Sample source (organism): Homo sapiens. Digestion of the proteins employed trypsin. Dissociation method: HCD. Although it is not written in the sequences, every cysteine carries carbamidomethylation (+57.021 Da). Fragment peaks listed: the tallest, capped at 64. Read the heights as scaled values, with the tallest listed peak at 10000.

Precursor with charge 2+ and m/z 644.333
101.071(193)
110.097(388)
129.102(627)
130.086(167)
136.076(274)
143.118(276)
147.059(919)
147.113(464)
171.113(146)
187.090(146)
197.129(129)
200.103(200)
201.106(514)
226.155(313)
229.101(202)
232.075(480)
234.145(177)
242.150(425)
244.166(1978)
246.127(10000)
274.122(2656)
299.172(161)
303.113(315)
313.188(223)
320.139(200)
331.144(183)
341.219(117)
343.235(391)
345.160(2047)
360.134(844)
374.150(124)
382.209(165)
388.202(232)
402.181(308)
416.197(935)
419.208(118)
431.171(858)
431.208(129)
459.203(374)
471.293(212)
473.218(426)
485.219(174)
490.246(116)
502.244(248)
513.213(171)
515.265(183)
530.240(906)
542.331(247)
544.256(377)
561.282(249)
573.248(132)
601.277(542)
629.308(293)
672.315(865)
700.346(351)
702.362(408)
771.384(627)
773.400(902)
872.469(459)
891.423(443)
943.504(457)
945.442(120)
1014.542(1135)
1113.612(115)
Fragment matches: a_2 246.13, b_2 274.12, b_3 345.16, y_2 244.17, y_10 1014.54, b_4 416.20, a_1 147.06, y_7 773.40, internal ACAQ 431.17, internal CAQ 360.13, y_1-H2O 129.10, internal AC 232.08, y_1 147.11, y_8 872.47, y_9 943.50, internal VAA 242.15, y_6 702.36, y_3 343.24, internal CAQV 459.20, internal ACA 303.11, y_2-H2O 226.16, internal AVAC 402.18, internal VA-CO 143.12, y_5 542.33, a_4 388.20, internal AAVA 313.19, y_4 471.29, internal AQ 200.10, imm Q 101.07, b_5 515.27, internal VAC 331.14, y_1-NH3 130.09, internal AQV 299.17, internal VA 171.11, internal VP 197.13, internal VAAV 341.22, y_11 1113.61
Leading candidate: [Carbamyl]-MVAAVACAQVPK (99%)
Modifications: carbamylation on the N-terminus; Calculated monoisotopic mass: 1286.6475 Da; Explained intensity: 78%; Protein match: Methylcrotonoyl-CoA carboxylase beta chain, mitochondrial (MCCC2, Q9HCC0); Location: 425-436; Taxon: Homo sapiens